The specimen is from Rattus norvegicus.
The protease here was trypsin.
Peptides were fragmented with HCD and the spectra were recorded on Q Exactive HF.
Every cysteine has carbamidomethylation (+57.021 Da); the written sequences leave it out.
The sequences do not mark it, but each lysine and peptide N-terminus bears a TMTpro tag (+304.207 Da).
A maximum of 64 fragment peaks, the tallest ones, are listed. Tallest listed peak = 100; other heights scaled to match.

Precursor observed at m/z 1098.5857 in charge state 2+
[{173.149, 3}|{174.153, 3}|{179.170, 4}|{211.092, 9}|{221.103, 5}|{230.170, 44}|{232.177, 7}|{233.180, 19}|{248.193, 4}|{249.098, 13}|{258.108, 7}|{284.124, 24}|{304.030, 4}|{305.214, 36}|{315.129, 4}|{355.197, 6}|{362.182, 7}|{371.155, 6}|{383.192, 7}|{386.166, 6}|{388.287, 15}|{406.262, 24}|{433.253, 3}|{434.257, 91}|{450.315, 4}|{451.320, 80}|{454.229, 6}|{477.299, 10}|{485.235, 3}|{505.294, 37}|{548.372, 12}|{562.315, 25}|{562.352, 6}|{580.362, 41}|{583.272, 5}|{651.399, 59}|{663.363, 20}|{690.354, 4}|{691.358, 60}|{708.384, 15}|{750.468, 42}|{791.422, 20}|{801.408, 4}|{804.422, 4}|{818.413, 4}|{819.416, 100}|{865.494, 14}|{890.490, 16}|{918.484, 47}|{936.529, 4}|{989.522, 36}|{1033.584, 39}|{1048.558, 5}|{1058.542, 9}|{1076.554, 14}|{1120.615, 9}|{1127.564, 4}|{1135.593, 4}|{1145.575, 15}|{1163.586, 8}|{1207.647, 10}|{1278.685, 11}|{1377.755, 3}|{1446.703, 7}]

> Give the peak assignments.
* 258.108 = EQ internal
* 284.124 = PAD internal
* 305.214 = intact tag
* 315.129 = GEQ internal
* 371.155 = SPAD internal
* 383.192 = PADV internal
* 386.166 = AGEQ internal
* 406.262 = a1
* 434.257 = b1
* 451.320 = y1
* 454.229 = PADVA internal
* 477.299 = a2
* 505.294 = b2
* 562.315 = b3
* 562.352 = y2-H2O
* 580.362 = y2
* 583.272 = PADVAE internal
* 651.399 = y3
* 663.363 = a4
* 691.358 = b4
* 750.468 = y4
* 791.422 = a5
* 801.408 = b5-H2O
* 819.416 = b5
* 865.494 = y5
* 890.490 = a6
* 918.484 = b6
* 936.529 = y6
* 989.522 = b7
* 1033.584 = y7
* 1048.558 = a8
* 1058.542 = b8-H2O
* 1076.554 = b8
* 1120.615 = y8
* 1135.593 = a9
* 1145.575 = b9-H2O
* 1163.586 = b9
* 1207.647 = y9
* 1278.685 = y10
* 1377.755 = y11
* 1446.703 = b12

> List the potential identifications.
- EAGEQVASSPADVAEK, probability 99%

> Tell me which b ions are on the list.
b1, b2, b3, b4, b5, b6, b7, b8, b9 and b12.

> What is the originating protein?
3-hydroxyisobutyrate dehydrogenase, mitochondrial (Hibadh, P29266), residues 79 to 94.

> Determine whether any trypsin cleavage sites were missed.
No missed sites.

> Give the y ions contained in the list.
y1, y2, y3, y4, y5, y6, y7, y8, y9, y10 and y11.